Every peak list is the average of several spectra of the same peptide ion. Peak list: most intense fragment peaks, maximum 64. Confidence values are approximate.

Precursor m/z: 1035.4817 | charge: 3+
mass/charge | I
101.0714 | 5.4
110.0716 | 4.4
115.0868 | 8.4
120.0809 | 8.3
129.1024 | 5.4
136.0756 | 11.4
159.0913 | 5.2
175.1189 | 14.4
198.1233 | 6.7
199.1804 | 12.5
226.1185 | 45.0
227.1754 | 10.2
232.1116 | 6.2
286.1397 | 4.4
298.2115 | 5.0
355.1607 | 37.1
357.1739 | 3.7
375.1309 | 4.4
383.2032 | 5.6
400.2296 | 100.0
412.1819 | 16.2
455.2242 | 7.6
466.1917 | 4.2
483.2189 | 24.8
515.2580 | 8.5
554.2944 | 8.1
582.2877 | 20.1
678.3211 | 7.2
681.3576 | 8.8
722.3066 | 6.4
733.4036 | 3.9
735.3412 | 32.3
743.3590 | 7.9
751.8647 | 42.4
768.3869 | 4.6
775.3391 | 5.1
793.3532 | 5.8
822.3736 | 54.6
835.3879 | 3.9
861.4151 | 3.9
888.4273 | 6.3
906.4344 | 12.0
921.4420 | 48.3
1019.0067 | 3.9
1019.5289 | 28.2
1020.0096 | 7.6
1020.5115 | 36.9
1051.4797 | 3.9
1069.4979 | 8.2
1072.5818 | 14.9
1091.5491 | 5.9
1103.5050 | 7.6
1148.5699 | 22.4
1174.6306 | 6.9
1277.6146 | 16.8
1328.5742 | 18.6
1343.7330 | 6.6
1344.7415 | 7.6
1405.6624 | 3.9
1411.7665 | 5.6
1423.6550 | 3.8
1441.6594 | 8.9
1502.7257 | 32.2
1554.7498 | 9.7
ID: WGSLYDALYGSDIIPQEGAM[+15.9949]VSGYDPQR [firm, 99%]
Chemical formula: C138H202N34O46S | Intensity explained: 58% | Organism: Escherichia coli | Residues the ladder does not order: W1-A7, G10-D12, P15-M20, P26-Q27
Fragment assignments:
  101.0714 imm(Q)
  136.0756 imm(Y)
  159.0913 imm(W)
  175.1189 y1
  198.1233 internal PQ-CO
  199.1804 internal II-CO
  226.1185 internal PQ
  227.1754 internal II
  355.1607 internal PQE
  383.2032 y3-NH3
  400.2296 y3
  412.1819 internal PQEG
  483.2189 internal PQEGA
  515.2580 y4
  678.3211 y5
  735.3412 y6
  775.3391 b7-H2O
  793.3532 b7
  822.3736 y7
  888.4273 b8-H2O
  906.4344 b8
  921.4420 y8
  1051.4797 b9-H2O
  1069.4979 b9
  1328.5742 b12
  1423.6550 b13-H2O
  1441.6594 b13
  1554.7498 b14

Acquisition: This sample is of Escherichia coli origin. Fragmentation: HCD.